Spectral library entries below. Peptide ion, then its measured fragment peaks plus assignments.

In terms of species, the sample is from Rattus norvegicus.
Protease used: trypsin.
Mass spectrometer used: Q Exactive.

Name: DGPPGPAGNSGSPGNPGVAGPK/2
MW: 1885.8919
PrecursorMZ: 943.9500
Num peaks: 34
127.086 11 int(GP-CO)
129.102 15 y1-H2O
155.081 17 int(GP)
244.163 19 y2
252.097 14 b3-H2O
252.132 16 int(GPP)
270.108 40 b3
301.187 48 y3
372.220 52 y4
406.169 16 b5-H2O
420.222 11 int(PPGPA)
424.177 18 b5
574.255 10 b7-H2O
591.282 12
625.371 97 y7
732.368 9 y17 2+
809.409 19 y19 2+
822.364 11
857.931 84 y20 2+
893.471 100 y10
894.488 27
980.505 14 y11
1037.523 29 y12
1038.541 11
1090.480 16
1124.573 36 y13
1125.592 14
1238.633 15 y14
1295.639 37 y15
1296.610 15
1463.717 28 y17
1520.740 26 y18
1617.809 48 y19
1618.789 36
Confidence: 99%

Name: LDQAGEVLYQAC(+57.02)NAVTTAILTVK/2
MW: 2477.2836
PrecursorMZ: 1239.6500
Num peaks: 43
136.075 21 imm(Y)
147.113 24 y1
187.070 28 int(GE)
201.123 25 a2
204.085 16
229.120 26 b2
246.182 29 y2
286.140 34 int(GEV)
315.126 17
340.223 25
347.224 35 y3
357.174 100 b3
369.134 26
402.169 17
428.213 24 b4
460.310 36 y4
468.206 35 b5-NH3
470.260 62
485.236 33 b5
528.191 20
573.396 18 y5
581.292 18
596.267 22 b6-H2O
614.277 94 b6
625.626 17
644.433 26 y6
713.344 92 b7
745.479 24 y7
826.431 22 b8
827.424 22
846.535 85 y8
847.517 24
945.616 23 y9
1016.639 26 y10
1130.646 23
1290.704 31 y12
1361.740 80 y13
1489.828 46 y14
1490.811 24
1652.890 93 y15
1655.890 23
1765.997 60
1766.983 77
Confidence: 99%

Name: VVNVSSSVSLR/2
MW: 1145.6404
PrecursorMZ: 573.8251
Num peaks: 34
120.080 8
129.102 18
130.086 8
136.075 9
141.102 7
147.113 13
167.082 7
171.148 60 a2
173.128 6
175.118 17 y1
186.124 33 int(VN-CO)
199.145 29 b2
214.119 22 int(VN)
240.135 13
258.143 10
313.187 43 b3
358.207 5 y3-NH3
359.193 14 y7-H2O 2+
375.238 8 y3
503.333 7
561.331 9 y5
618.354 9
648.361 25 y6
735.403 100 y7
818.463 18
819.486 7
834.465 26 y8
835.481 9
884.425 5
887.473 4
889.509 14
890.526 6
931.480 8 y9-NH3
948.515 73 y9
Confidence: 99%

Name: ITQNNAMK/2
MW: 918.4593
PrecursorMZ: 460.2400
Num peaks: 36
120.080 9
129.065 28
129.103 62 y1-H2O
130.087 32 y1-NH3
142.123 36
147.113 54 y1
166.061 16
175.119 46
187.143 65 a2
201.123 12
215.139 26 b2
226.119 14
229.094 14 int(NN)
230.113 16 int(TQ)
240.097 20
252.079 17
258.144 18
269.105 37
276.155 16
278.152 20 y2
300.129 24 int(NNA)
335.149 19
340.123 21
349.191 14 y3
403.227 11
411.162 27
428.192 11 int(QNNA)
463.204 29
529.236 16
577.272 48 y5
650.323 64
663.323 57
687.328 17
688.302 44 y6-NH3
705.333 51 y6
806.382 100 y7
Confidence: 90%

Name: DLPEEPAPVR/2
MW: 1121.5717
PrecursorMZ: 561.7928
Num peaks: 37
120.081 14
129.103 14
130.087 8
136.075 13
147.113 15
159.091 23
175.119 16 y1
197.130 9 int(PV)
199.108 28 int(PE-CO)
201.123 46 a2
210.078 8
215.139 23
227.103 50 int(PE)
229.116 6 b2
244.165 7
278.152 5
281.070 6
284.170 8
329.154 8
354.215 7 y3-NH3
356.146 37 int(PEE)
357.155 8
365.216 7 int(PAPV)
371.242 8 y3
400.194 10
417.223 6
447.738 21 y8 2+
469.216 7
539.328 100 y5
608.341 6
668.375 41 y6
722.376 7
735.385 6
797.420 30 y7
880.443 9
894.463 36 y8
895.481 13
Confidence: 99%

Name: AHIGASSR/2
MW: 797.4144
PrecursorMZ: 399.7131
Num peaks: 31
122.081 30
129.055 8
129.102 28
130.086 5
136.076 5
136.087 10
147.113 6
158.092 10 y1-NH3
166.060 15
175.015 28
175.118 25 y1
181.109 29 a2
192.076 29
209.102 100 b2
223.154 13 int(HI-CO)
226.119 5
245.122 8 y2-NH3
251.151 6 int(HI)
262.153 10 y2
287.883 8
303.897 16
305.892 20
322.187 10 b3
332.153 5 y3-NH3
364.198 6 y7 2+
460.215 5 y5-NH3
477.243 78 y5
521.246 6
555.326 20
590.328 80 y6
591.323 18
Confidence: 99%